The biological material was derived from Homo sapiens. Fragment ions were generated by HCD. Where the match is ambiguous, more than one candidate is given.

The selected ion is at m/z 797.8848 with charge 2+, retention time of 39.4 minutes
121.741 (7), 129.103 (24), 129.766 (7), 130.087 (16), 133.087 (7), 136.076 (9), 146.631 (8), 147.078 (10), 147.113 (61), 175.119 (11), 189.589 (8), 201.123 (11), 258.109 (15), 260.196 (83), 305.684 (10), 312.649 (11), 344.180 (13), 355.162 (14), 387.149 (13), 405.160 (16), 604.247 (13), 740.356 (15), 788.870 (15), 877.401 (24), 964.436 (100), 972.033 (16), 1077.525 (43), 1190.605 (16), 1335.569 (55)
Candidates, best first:
- SSTELLSHYDSDIK, probability 99%
Modified residues: none | Monoisotopic mass: 1593.7522 Da | Mass error: +1.8 ppm | Matched intensity: 83% | Precursor neutral mass: 1593.755 Da | Residues the ladder does not order: S1-E4, Y9-D12
Ion assignments:
y1-H2O	129.103
y1-NH3	130.087
immonium Y	136.076
a2	147.078
y1	147.113
internal-LS	201.123
b3-H2O	258.109
y2	260.196
internal-TEL	344.180
b4-H2O	387.149
b4	405.160
y6	740.356
precursor-H2O++	788.870
y7	877.401
y8	964.436
y9	1077.525
y10	1190.605
b12	1335.569